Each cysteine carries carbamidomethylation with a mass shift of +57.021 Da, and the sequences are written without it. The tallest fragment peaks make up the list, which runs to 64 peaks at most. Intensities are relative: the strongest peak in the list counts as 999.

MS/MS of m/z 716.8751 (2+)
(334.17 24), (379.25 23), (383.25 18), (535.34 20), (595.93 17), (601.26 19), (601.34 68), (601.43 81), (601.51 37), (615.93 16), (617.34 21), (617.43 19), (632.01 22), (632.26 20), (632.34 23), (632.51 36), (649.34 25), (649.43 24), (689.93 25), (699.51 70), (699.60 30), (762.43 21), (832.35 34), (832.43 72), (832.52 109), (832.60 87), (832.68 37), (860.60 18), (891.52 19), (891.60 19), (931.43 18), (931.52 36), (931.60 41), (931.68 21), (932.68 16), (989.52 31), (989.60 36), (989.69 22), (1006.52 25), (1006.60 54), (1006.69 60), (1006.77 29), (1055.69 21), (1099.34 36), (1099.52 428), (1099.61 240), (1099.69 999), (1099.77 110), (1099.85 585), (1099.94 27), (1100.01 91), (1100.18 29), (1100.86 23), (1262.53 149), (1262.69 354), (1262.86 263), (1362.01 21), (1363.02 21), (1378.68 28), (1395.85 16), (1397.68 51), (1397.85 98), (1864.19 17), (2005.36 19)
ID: unknown

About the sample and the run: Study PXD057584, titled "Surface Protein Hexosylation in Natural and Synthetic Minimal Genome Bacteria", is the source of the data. Species in the dataset: Mycoplasmoides genitalium G37 and Mycoplasma mycoides subsp. capri str. GM12. Experimental condition: strain: JCVI-Syn3A; material: membrane-enriched cell fraction; genotype: synthetic minimal genome; medium: SP4 medium with 3 mg/mL maltose; time: stationary phase; extract: trypsin/Lys-C digest, C18 cleanup. Proteolysis was carried out with trypsin. Recorded on LTQ Orbitrap Velos Pro. Fragment tolerance: 0.5 m/z.